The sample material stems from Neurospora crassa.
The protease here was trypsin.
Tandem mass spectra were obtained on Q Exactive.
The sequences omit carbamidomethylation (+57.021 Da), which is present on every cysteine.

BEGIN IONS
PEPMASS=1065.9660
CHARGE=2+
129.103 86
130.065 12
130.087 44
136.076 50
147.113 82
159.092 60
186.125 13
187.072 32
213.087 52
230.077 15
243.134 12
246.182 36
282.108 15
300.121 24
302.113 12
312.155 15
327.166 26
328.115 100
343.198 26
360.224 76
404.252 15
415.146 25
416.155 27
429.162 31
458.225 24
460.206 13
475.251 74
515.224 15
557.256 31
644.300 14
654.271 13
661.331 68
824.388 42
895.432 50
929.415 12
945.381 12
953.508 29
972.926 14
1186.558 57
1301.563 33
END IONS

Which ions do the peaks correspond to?
129.103 y_1-H2O, 130.087 y_1-NH3, 136.076 imm Y, 147.113 y_1, 159.092 imm W, 187.072 b_2, 213.087 internal PD, 230.077 internal DN, 246.182 y_2, 282.108 internal DSP-H2O, 300.121 internal DSP, 302.113 internal WD, 328.115 internal PDD, 343.198 y_3-NH3, 360.224 y_3, 415.146 internal DSPD, 416.155 internal WDN, 429.162 internal PDDT, 458.225 y_4-NH3, 460.206 internal DDTK, 475.251 y_4, 515.224 internal WDNV, 557.256 internal PDDTK, 644.300 y_5-NH3, 654.271 b_12^2+, 661.331 y_5, 824.388 y_6, 895.432 y_7, 929.415 y_15^2+, 945.381 b_9, 972.926 y_16^2+, 1186.558 y_9, 1301.563 y_10

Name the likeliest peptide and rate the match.
#1 ADSPDDTKDYQAYWDNVK: secure, 99%